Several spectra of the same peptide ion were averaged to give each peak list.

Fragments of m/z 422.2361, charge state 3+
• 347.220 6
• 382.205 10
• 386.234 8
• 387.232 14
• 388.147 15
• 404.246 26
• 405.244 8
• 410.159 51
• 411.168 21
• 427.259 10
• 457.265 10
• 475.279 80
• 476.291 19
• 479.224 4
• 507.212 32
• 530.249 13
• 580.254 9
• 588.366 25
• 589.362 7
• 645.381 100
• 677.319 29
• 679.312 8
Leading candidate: FFDPLGLAGTVK 99%
Modifications: none | Molecular formula: C61H93N13O16 | Calculated monoisotopic mass: 1263.6863 Da | Share of listed intensity explained: 84% | Order not fixed by the main ion series: F1-D3, T10-K12
Assigned peaks: 347.220 is y3, 386.234 is y4-H2O, 404.246 is y4, 405.244 is y4 iso1, 410.159 is b3, 411.168 is b3 iso1, 457.265 is y5-H2O, 475.279 is y5, 476.291 is y5 iso1, 479.224 is a4, 507.212 is b4, 588.366 is y6, 589.362 is y6 iso1, 645.381 is y7, 677.319 is b6

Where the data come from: The biological source of the sample is Zea mays. The fragmentation method was CID.